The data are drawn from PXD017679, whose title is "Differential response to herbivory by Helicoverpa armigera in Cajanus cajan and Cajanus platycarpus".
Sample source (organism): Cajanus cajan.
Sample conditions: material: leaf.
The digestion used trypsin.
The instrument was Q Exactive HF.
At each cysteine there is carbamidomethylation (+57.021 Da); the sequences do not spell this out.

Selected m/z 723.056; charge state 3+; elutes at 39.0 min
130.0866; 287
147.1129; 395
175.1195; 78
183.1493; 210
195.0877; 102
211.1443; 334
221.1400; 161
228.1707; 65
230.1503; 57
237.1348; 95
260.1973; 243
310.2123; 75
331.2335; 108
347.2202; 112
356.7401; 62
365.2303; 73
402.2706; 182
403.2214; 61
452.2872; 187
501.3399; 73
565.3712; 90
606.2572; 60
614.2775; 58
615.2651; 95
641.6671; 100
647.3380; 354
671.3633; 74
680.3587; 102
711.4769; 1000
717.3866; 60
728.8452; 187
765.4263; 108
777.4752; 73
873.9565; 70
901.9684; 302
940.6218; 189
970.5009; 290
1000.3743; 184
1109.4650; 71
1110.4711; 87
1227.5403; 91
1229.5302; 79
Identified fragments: y(1) = 147.1129; y(2) = 260.1973; y(3) = 331.2335; y(4) = 402.2706; y(5) = 501.3399; y(7) = 711.4769; y(9) = 940.6218; y(14) 2+ = 765.4263; y(17) 2+ = 901.9684; y(18) 2+ = 970.5009; y(18) 3+ = 647.3380; y(19) 3+ = 680.3587; b(2) = 228.1707; b(3) = 365.2303; b(11) = 1227.5403; b(11) 2+ = 614.2775; b(13) 2+ = 728.8452; y(1)-NH3 = 130.0866; b(2)-NH3 = 211.1443; b(3)-H2O = 347.2202; b(8)-H2O 2+ = 403.2214; prec-NH3 3+ = 717.3866; HG internal = 195.0877; TK internal = 230.1503; VH internal = 237.1348; PLV internal = 310.2123; PLVAA internal = 452.2872; PLVAAL internal = 565.3712
Putative peptide: KVHGTDKGCEDTKPLVAALK (prob. 0.99)
Molecular formula: C93H159N27O30S; Calculated monoisotopic mass: 2166.1467 Da; Explained intensity: 79%; Backbone bonds with an ion: 11 of 19; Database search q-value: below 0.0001; Organism: Cajanus cajan; Order not shown by the fragments: G4-D6, K7-D11, T12-K13, P14-L15